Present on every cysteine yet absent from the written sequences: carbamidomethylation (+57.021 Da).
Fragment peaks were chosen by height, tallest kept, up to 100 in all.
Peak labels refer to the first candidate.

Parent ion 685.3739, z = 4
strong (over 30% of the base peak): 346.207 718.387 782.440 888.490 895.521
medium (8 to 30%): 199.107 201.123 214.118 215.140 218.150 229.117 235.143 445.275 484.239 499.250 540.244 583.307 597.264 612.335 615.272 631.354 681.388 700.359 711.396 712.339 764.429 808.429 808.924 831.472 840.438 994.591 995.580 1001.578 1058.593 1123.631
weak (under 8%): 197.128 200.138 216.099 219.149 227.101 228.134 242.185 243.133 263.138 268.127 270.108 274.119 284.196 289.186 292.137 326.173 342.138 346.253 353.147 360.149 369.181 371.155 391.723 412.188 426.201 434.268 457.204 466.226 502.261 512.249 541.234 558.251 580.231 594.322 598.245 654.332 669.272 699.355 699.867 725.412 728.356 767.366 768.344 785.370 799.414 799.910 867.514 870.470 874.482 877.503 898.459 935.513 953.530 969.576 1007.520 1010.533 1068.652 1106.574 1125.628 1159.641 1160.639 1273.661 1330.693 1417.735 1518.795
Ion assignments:
218.15	y2 +AK
289.19	y3 +A
346.21	y4 +G
445.28	y5 +V
631.35	y6 +W
718.39	y7 +S
831.47	y8 +L
888.49	y9 +G
1001.58	y10 +I
1058.59	y11 +G
1159.64	y12 +T
1417.74	y15 +SGN
1518.80	y16 +T
808.43	y17++ +P
284.20	b3 +GLI
681.39	b7
782.44	b8 +T
391.72	b8++
895.52	b9 +I
994.59	b10 +V
1123.63	b11 +E
200.14	y2-H2O
201.12	y2-NH3
799.41	y17-H2O++
799.91	y17-NH3++
1106.57	y23-H2O++
764.43	b8-H2O
877.50	b9-H2O
197.13	int(TI-H2O)
199.11	int(PT)
215.14	int(TI)
216.10	int(NT)
227.10	int(EP)
228.13	int(GIG)
229.12	int(VE)
242.19	int(IK)
270.11	int(PGD)
274.12	int(SW)
326.17	int(VEP)
360.15	int(TSGN)
371.16	int(PGDT)
457.20	int(PTSGN)
484.24	int(PGDTI)
558.25	int(PTSGNT)
583.31	int(PGDTIV)
808.92	y17++ isotope
1160.64	y12 isotope
Sequence: GLIKPGDTIVEPTSGNTGIGLSWVGAAK
Estimated probability: 0.99
Molecular formula: C122H200N32O39; Theoretical neutral mass: 2737.4650 Da; Matched intensity: 72%; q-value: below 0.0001; Protein's organism: Streptococcus mutans; Observed mass: 2737.466 Da; Order not shown by the fragments: G1-I3, K4-D7, S14-N16, A27-K28

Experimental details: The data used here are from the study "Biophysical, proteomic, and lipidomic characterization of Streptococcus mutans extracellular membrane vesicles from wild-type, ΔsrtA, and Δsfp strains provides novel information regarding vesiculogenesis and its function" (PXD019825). The material is from Streptococcus mutans serotype C. Sample conditions: material: cytoplasmic membrane; medium: Terleckyj defined medium; genotype: srtA deletion. Digested with trypsin. The mass spectrometer was Q Exactive HF.